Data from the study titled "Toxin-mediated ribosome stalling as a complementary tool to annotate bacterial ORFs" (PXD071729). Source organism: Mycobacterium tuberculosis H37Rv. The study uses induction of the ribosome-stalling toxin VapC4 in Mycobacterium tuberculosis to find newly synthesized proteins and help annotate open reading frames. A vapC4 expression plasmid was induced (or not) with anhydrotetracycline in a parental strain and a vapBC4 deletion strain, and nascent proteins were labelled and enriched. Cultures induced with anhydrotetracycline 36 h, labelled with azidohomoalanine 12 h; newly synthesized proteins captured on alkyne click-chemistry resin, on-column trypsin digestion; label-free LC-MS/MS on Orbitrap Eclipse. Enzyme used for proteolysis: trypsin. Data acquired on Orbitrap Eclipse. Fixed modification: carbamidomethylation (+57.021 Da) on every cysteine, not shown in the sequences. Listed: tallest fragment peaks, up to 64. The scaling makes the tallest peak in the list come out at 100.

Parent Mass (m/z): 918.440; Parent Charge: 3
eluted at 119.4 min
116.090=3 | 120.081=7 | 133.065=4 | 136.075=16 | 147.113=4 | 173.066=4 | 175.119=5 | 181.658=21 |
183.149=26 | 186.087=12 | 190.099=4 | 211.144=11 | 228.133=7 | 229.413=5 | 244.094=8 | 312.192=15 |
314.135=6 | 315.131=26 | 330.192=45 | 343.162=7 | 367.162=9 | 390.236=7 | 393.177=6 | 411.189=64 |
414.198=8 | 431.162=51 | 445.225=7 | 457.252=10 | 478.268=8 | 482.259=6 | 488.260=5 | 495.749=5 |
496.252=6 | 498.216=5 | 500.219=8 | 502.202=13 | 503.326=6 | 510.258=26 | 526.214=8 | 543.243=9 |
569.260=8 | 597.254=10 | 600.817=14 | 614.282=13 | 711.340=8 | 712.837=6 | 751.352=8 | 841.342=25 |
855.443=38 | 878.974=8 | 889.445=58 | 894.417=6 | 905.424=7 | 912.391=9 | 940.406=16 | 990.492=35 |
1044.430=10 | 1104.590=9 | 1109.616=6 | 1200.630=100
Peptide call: ANEVEAPM[Oxidation]ADPPTDVPITPCELTAAK (confidence 99%)
Modified residues: oxidation on M8 | Molecular formula: C117H189N29O43S2 | Bond coverage: 13 of 25 | Source protein: ESX-1 secretion-associated protein EspB (espB, P9WJD9) | Location: 18-43 | Measured neutral mass: 2752.298 Da | Order taken from the database: A1-N2, M8-D10, P11-V15, P16-I17, P19-E21, T23-A25
Fragment matches:
y1: 147.11
y4: 390.24
y5: 503.33
y8: 889.45
y8^2: 445.23
y9: 990.49
y9^2: 495.75
y11: 1200.63
y11^2: 600.82
y16^2: 855.44
b2: 186.09
b3: 315.13
b4: 414.20
b5: 543.24
b6: 614.28
b7: 711.34
b10: 1044.43
b5-17: 526.21
b6-17: 597.25
b8-17: 841.34
b9-17: 912.39
int. PI-28: 183.15
int. PI: 211.14
int. NE: 244.09
int. PIT: 312.19
int. PTD: 314.14
int. NEV: 343.16
int. DPPT: 411.19
int. PM[Oxidation]AD: 431.16
int. PCEL: 500.22
int. PPTDV: 510.26
y9^2 M+1: 496.25